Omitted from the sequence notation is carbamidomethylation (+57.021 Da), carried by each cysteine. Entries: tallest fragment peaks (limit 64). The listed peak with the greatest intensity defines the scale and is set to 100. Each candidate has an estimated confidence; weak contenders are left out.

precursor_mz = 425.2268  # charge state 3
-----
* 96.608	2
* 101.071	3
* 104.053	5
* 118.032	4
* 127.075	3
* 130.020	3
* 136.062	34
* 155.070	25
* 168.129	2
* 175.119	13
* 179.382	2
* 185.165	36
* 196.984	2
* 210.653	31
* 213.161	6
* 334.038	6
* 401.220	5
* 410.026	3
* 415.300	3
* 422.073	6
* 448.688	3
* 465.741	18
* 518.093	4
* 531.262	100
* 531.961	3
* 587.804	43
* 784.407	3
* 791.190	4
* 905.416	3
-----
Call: VLMENQLRDR
Est. probability: 99%
Mods: none; Mass error: -1.8 ppm; Explained intensity: 62%; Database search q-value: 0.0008; Source protein: Ferredoxin-dependent glutamate synthase 2 (gltS, P55038); Protein positions: 1126-1135; Protein's organism: Synechocystis sp.; Neutral mass: 1272.659 Da; Residues whose order the peaks leave open: N5-D9
Peak labels: 101.071 Q immonium | 104.053 M immonium | 175.119 y1 | 185.165 a2 | 213.161 b2 | 401.220 y6++ | 465.741 y7++ | 531.262 y8++ | 587.804 y9++ | 784.407 y6-NH3

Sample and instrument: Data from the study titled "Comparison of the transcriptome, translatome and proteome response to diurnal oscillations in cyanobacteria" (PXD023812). The analysed material came from Synechocystis sp. PCC 6803 substr. GT-I. The protein sample was treated with trypsin for digestion. Instrument used: Q Exactive HF. Fragmentation used: HCD.